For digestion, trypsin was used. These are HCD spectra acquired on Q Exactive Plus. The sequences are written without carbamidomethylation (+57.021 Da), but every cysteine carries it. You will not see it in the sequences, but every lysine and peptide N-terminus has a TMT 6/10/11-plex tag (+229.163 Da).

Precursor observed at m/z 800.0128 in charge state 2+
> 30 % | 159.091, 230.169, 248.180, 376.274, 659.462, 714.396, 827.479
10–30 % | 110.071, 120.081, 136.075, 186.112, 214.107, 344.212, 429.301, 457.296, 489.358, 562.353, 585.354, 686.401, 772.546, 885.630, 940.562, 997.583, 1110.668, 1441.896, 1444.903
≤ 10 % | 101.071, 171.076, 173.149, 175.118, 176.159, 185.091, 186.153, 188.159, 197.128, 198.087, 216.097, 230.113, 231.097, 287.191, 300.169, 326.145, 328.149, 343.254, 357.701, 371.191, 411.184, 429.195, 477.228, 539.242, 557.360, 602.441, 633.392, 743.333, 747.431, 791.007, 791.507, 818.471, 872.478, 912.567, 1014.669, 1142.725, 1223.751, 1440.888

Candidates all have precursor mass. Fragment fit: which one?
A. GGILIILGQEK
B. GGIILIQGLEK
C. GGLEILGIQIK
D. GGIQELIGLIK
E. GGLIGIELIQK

Choice D, GGIQELIGLIK.

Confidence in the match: very strong, 99%
Ion assignments:
101.07 Q immonium
230.17 whole tag
287.19 b1+
344.21 b2+
371.19 IQE internal
376.27 y1+
429.30 a3+
457.30 b3+
489.36 y2+
557.36 a4+
585.35 b4+
602.44 y3+
659.46 y4+
686.40 a5+
714.40 b5+
772.55 y5+
791.01 prec-H2O++
791.51 prec-NH3++
827.48 b6+
885.63 y6+
912.57 a7+
940.56 b7+
997.58 b8+
1014.67 y7+
1110.67 b9+
1142.73 y8+
1223.75 b10+